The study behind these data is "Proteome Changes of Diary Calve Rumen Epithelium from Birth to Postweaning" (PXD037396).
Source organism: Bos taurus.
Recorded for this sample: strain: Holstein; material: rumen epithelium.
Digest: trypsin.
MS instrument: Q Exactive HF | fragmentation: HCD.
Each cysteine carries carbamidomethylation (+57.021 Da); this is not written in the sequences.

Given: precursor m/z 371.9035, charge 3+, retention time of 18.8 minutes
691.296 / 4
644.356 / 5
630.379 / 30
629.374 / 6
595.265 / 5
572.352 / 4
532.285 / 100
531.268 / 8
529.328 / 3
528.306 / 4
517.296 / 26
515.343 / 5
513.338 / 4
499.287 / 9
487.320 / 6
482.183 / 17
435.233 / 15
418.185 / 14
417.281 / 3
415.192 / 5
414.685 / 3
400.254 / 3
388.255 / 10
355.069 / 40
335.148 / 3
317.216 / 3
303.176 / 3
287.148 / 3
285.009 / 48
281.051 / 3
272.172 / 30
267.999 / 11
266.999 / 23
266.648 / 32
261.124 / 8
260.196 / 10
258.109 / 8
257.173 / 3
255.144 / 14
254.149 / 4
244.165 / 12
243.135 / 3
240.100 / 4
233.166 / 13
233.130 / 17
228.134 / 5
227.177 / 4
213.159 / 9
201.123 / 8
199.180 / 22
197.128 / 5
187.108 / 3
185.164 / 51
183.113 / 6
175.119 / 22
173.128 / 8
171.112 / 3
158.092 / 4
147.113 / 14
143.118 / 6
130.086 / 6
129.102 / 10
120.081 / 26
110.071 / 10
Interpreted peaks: 147.113 = y1+, 260.196 = y2+, 317.216 = y3+, 388.255 = y4+, 487.320 = y5+, 244.165 = y5++, 400.254 = b4+, 528.306 = b5+, 129.102 = y1-H2O+, 130.086 = y1-NH3+, 183.113 = b2-NH3+
Ranked matches:
#1 KATVQVVAGLK (prob. 90%)
Calculated monoisotopic mass: 1112.6917 Da
Precursor error: -2.8 ppm
Intensity explained: 10%
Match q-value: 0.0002
Neutral mass: 1112.689 Da
Residues the ladder does not order: K1-V4